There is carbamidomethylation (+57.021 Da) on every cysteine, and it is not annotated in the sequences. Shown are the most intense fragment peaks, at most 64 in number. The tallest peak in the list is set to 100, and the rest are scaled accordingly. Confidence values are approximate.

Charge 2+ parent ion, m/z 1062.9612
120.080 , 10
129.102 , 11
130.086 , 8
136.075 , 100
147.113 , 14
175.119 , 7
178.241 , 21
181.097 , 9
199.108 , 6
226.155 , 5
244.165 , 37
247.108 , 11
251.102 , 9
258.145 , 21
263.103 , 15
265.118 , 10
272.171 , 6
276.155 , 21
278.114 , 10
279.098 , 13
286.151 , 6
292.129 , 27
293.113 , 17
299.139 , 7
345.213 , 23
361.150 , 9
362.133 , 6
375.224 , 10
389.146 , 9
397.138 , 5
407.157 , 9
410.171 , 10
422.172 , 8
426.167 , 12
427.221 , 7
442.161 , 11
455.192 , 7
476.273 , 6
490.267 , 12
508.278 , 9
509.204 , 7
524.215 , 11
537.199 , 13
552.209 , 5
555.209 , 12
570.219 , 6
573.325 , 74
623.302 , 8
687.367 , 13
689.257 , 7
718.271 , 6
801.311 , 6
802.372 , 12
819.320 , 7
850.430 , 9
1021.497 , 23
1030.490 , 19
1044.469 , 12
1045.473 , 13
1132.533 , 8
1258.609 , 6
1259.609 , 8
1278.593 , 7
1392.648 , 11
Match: AGYYDYNEQGNYNPTVEK
Certainty: very strong, 99%
Modifications: none
Monoisotopic mass: 2123.9072 Da
Error: +0.3 ppm
Intensity explained: 54%
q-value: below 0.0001
Marked peaks: 147.11 y1, 276.16 y2, 375.22 y3, 476.27 y4, 573.33 y5, 687.37 y6, 850.43 y7, 1021.50 y9, 1278.59 y11, 1392.65 y12, 292.13 b3, 455.19 b4, 570.22 b5, 129.10 y1-H2O, 130.09 y1-NH3, 258.15 y2-H2O, 1132.53 y10-NH3, 552.21 b5-H2O, 181.10 int(PT-H2O), 199.11 int(PT), 251.10 int(YD-CO), 278.11 int(YN), 279.10 int(YD), 389.15 int(YNE-H2O), 407.16 int(YNE), 427.22 int(PTVE), 442.16 int(YYD), 136.08 imm Y

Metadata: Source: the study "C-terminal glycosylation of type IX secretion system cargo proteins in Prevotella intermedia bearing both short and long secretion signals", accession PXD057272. The sample was sourced from Prevotella intermedia ATCC 25611 = DSM 20706. Experimental condition: strain: ATCC 25611; medium: brain-heart infusion and tryptic soy broth with hemin, vitamin K and cysteine; time: 24 h growth. The protease here was trypsin. The peptides were measured on Orbitrap Fusion Lumos.